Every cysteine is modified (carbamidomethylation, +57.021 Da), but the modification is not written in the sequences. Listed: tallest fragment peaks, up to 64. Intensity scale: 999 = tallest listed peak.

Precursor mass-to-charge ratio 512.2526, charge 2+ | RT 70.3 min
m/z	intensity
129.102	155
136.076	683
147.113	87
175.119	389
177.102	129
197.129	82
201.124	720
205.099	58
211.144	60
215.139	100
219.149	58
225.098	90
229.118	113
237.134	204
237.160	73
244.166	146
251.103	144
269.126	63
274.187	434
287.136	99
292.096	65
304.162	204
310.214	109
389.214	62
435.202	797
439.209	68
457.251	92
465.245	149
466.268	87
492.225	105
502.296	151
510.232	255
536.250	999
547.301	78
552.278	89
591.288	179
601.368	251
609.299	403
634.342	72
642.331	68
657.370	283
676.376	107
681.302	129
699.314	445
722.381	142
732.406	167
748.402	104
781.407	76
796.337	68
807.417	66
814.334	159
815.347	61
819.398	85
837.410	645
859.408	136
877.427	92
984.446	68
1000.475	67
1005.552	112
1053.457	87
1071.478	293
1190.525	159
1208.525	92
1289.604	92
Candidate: SGM[Oxidation]MVIDVR 0.85; alternatively SGMM[Oxidation]VIDVR 0.05
Too few site-determining ions to place the modification firmly.
Mods: oxidation on M3
Molecular formula: C41H74N12O14S2
Calculated mass: 1022.4889 Da
Error: +1.7 ppm
Matched intensity: 13%
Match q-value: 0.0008
Observed mass: 1022.491 Da
What each peak is for the leading candidate:
274.19  y2
175.12  y1
601.37  y5
732.41  y6
502.30  y4
292.10  b3
389.21  y3
Another precursor seems to contribute: DIVHSGLDYTMER, 3+, precursor 512.58. Ions: b2 229.12, y2 304.16, y3 435.20, b4 465.25, y4 536.25, b5 552.28, b6 609.30, y5 699.31, b7 722.38, y6 814.33, b8 837.41, y8 984.45, b9 1000.48, y9 1071.48

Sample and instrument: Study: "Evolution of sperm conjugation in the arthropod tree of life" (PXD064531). Spermatostyles microdissected from seminal vesicles, sperm removed, solubilised in Laemmli buffer, separated by SDS-PAGE into 4 slices, in-gel trypsin digestion; nanoLC C18 90 min gradient on Orbitrap Fusion Lumos, data-dependent top-20 CID MS/MS. Cleavage enzyme: trypsin. Instrument for these spectra: Orbitrap Fusion Lumos.